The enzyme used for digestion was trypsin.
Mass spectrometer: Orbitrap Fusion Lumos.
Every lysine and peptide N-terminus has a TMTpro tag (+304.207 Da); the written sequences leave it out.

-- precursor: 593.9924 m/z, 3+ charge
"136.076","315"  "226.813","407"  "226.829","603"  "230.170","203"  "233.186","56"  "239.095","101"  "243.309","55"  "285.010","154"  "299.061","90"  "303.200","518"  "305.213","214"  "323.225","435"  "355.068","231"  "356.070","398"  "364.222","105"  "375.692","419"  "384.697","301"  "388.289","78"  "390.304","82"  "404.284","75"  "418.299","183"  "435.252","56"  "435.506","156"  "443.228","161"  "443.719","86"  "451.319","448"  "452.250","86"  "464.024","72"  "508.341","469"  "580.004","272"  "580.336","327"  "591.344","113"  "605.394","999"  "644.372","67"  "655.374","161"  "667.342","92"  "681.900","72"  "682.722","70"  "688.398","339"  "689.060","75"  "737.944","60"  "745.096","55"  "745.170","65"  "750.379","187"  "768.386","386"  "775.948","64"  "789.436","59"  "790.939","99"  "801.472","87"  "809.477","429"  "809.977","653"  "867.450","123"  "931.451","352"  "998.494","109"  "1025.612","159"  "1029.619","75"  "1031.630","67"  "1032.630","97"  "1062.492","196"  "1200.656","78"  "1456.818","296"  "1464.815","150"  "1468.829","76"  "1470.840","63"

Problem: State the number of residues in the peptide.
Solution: The peptide is 10 residues long.

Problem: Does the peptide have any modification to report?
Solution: Yes. Modification(s): oxidation on M1.

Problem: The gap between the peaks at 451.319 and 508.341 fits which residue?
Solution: The match is glycine (G): gap 57.022, residue mass 57.021.

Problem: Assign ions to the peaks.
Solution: 451.32 (y1 +K), 508.34 (y2 +G), 605.39 (y3 +P), 303.20 (y3 2+), 452.25 (b1 +M(ox)), 667.34 (b3 +TN), 768.39 (b4 +T), 931.45 (b5 +Y), 1062.49 (b6 +M), 750.38 (b4-H2O), 867.45 (b5-CH4SO), 998.49 (b6-CH4SO), 136.08 (imm. Y), 305.21 (tag ion)

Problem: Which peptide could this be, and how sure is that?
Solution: M(ox)TNTYMLPGK
Match confidence: almost certain, 99%

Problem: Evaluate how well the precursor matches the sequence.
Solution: The error is -0.1 ppm relative to the theoretical m/z of 593.9925.

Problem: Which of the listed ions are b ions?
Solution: b1, b3, b4, b5 and b6.